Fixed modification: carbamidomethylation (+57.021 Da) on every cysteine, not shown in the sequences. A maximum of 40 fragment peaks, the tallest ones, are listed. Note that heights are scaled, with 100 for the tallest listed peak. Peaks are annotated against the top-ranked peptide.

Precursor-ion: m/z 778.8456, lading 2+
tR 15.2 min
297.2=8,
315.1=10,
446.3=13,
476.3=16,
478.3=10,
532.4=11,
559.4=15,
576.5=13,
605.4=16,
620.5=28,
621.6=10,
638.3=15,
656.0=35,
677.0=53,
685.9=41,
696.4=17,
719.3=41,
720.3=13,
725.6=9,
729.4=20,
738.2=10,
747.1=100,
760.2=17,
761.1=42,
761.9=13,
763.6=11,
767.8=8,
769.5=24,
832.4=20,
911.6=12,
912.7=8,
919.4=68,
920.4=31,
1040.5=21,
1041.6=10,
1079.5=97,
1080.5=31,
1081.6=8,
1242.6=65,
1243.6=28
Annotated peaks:
y4 476.3
y5 +E 605.4
y6 +N 719.3
y7 +L 832.4
y8 +S 919.4
y9 +C 1079.5
y10 +Y 1242.6
y11^2 +Q 685.9
y12^2 +S 729.4
b3 +VSQ 315.1
b4 +Y 478.3
b5 +C 638.3
y11-18^2 677.0
b3-18 297.2
y6 isotope 720.3
y8 isotope 920.4
y9 isotope 1080.5
y10 isotope 1243.6
Peptide: VSQYCSLNEEAEK
Certainty: very high, 99%
Molecular formula: C64H101N17O26S; Precursor error: -3.7 ppm; Explained intensity: 57%; Bond coverage: 9 of 12; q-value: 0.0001; Order not shown by the fragments: E10-K13

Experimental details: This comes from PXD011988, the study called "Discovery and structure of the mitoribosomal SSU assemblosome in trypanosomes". Source species: Trypanosoma brucei brucei TREU927. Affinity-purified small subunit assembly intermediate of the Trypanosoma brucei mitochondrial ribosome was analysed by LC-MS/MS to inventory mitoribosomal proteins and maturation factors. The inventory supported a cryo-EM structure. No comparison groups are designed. Recorded for this sample: strain: TREU927; material: affinity-purified mitoribosomal small subunit assembly intermediate. The enzyme used for digestion was trypsin. Run on LTQ Orbitrap Elite. Fragment m/z values are accurate only to about 0.5.